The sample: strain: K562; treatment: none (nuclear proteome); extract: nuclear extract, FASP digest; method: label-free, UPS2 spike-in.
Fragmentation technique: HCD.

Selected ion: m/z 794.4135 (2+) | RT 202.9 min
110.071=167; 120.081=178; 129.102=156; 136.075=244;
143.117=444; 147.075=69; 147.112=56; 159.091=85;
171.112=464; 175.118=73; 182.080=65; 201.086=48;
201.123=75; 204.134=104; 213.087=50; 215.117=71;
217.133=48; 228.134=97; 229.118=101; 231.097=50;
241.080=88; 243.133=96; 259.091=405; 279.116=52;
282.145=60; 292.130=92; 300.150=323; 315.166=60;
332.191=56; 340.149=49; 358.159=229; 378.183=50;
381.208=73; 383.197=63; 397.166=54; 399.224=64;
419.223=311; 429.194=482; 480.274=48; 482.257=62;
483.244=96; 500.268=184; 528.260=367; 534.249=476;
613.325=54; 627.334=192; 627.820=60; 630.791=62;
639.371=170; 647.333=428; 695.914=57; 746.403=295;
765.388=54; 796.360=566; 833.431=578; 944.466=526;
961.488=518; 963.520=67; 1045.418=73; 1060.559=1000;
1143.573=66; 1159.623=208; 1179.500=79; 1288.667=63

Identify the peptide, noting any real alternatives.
{"GLEEVVQSVIDSQGK": "very high"}

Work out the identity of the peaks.
y10: 1060.559
y8: 833.431
y9-NH3: 944.466
y9: 961.488
b4: 429.194
y5: 534.249
b2: 171.112
a2: 143.117
y6: 647.333
int EE: 259.091
b5: 528.260
b3: 300.150
y4: 419.223
y7: 746.403
int EEV: 358.159
y11: 1159.623
b6: 627.334
a5: 500.268
y1-H2O: 129.102
y2: 204.134
int EV: 229.118
int VQ: 228.134
int LE: 243.133
int EE-H2O: 241.080
int EV-CO: 201.123
y12: 1288.667
y3-NH3: 315.166
b3-H2O: 282.145
y1: 147.112
y3: 332.191
int EE-CO: 231.097
int EEV-H2O: 340.149

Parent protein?
Transcriptional repressor p66-beta (GATAD2B, Q8WXI9), residues 393 to 407.